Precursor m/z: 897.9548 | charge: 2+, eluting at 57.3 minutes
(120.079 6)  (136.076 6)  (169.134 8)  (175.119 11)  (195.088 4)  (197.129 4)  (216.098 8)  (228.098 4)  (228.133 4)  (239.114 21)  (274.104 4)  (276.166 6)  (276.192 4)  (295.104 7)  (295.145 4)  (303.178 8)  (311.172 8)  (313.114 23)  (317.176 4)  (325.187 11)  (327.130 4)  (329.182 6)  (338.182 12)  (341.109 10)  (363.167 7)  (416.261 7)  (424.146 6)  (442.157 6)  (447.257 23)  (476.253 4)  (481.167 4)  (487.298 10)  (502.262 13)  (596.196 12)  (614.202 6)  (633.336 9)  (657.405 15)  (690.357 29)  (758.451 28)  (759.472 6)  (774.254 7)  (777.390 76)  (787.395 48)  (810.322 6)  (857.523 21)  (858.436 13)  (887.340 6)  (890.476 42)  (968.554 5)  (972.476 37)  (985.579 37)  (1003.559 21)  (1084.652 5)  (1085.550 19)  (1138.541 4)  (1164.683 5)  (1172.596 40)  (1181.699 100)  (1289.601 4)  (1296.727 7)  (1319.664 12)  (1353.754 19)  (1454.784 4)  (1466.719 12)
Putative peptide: D[Dehydrated]DGATGDPVQVTGLALGAR
Match probability: 0.40
Not ruled out: DD[Dehydrated]GATGDPVQVTGLALGAR 0.40
Localization is not certain.
Neutral mass: 1793.895 Da
Fragment matches (top candidate):
  1181.699 y(12)
  985.579 y(10)
  758.451 y(8)
  313.114 a(4)
  857.523 y(9)
  1353.754 y(14)
  657.405 y(7)
  596.196 b(7)-H2O
  175.119 y(1)
  325.187 PVQ internal
  487.298 y(5)
  341.109 b(4)
  303.178 y(3)
  311.172 QVT-H2O internal
  1296.727 y(13)
  416.261 y(4)
  442.157 b(5)
  614.202 b(7)
  810.322 b(9)
  424.146 b(5)-H2O
  329.182 QVT internal
  968.554 y(10)-NH3
  1084.652 y(11)
  1164.683 y(12)-NH3
  274.104 TGD internal
  1454.784 y(15)
  481.167 b(6)-H2O

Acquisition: Species sampled: Candidatus Methylomirabilis lanthanidiphila. Sample conditions: material: enriched S-layer patches from bioreactor enrichment culture; medium: nitrite mineral medium with methane; extract: S-layer enrichment (SDS boiling, ultracentrifugation). Peptides were generated by digestion with trypsin. The mass spectrometer used for acquisition was Q Exactive.